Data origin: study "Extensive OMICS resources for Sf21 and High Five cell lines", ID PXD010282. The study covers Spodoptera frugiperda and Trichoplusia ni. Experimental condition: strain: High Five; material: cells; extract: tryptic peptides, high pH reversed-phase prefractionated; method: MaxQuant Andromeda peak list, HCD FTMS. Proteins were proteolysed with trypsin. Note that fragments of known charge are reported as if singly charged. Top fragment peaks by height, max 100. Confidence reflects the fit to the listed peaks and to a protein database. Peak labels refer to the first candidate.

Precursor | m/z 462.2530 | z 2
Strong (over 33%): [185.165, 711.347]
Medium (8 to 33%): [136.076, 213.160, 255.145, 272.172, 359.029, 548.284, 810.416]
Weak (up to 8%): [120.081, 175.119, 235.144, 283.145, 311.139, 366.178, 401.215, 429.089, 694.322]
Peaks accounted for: 175.119 (y1 +R), 272.172 (y2 +P), 401.215 (y3 +E), 548.284 (y4 +F), 711.347 (y5 +Y), 810.416 (y6 +V), 213.160 (b2 +LV), 255.145 (y2-NH3), 694.322 (y5-NH3), 185.165 (a2), 283.145 (internal YF-CO), 311.139 (internal YF), 120.081 (immonium F), 136.076 (immonium Y)
Leading candidate: LVYFEPR - 99%
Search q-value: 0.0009
Order not shown by the fragments: none